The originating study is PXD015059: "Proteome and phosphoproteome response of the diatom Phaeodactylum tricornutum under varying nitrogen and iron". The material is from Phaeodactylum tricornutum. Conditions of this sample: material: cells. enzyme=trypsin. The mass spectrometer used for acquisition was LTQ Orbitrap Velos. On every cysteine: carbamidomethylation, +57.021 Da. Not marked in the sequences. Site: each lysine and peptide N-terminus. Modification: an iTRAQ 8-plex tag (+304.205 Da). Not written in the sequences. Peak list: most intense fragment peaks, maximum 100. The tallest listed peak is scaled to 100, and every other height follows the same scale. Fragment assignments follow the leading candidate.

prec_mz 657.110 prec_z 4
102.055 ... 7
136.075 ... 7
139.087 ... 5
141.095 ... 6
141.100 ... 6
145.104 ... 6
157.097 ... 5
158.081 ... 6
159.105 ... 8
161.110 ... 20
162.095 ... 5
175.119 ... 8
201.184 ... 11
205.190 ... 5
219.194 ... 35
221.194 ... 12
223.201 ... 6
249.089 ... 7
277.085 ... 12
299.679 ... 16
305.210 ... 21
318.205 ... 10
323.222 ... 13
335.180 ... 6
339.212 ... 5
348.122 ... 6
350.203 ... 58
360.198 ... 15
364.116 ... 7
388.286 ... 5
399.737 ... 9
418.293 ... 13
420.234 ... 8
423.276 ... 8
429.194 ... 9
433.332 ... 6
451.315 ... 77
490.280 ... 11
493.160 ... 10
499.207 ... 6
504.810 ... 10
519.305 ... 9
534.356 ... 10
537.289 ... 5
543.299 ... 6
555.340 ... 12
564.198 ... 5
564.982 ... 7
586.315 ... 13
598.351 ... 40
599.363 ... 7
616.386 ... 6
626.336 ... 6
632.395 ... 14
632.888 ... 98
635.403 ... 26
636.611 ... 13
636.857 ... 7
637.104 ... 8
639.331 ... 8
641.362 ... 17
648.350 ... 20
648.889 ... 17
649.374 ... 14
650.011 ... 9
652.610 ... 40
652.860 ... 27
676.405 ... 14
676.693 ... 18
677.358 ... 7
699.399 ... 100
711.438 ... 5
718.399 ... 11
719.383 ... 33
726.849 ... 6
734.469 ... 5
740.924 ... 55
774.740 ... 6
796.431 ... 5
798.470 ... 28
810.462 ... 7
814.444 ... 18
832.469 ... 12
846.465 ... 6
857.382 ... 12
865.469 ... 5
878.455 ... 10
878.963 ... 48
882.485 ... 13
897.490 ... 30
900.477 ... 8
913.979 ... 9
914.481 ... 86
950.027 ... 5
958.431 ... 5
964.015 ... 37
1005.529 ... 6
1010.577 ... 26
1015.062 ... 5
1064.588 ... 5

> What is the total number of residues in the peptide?
15 residues long.

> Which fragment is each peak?
102.055 [E immonium], 249.089 [int(TM[+15.9949])], 277.085 [int(EM[+15.9949])], 299.679 [y2 2+], 305.210 [cleaved tag], 318.205 [y3-CH4SO 2+], 348.122 [int(M[+15.9949]EA)], 350.203 [y3 2+], 364.116 [int(SEM[+15.9949])], 399.737 [y4 2+], 420.234 [b1], 451.315 [y1], 493.160 [int(SEM[+15.9949]E)], 519.305 [b2], 534.356 [y2-CH4SO], 598.351 [y2], 632.888 [b6 2+], 635.403 [y3-CH4SO], 648.350 [b3], 652.610 [p-H2O 4+], 652.860 [p-H2O 4+ iso1], 676.405 [b7 2+], 699.399 [y3], 719.383 [b4], 734.469 [y4-CH4SO], 740.924 [b8 2+], 798.470 [y4], 814.444 [b9 2+], 832.469 [b5], 878.963 [b10 2+], 914.481 [b11 2+], 964.015 [b12 2+], 1005.529 [b13-H2O 2+]

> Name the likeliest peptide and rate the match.
DVEALKSEM[+15.9949]EAVTM[+15.9949]K - secure

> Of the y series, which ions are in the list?
y1, y2, y3 and y4.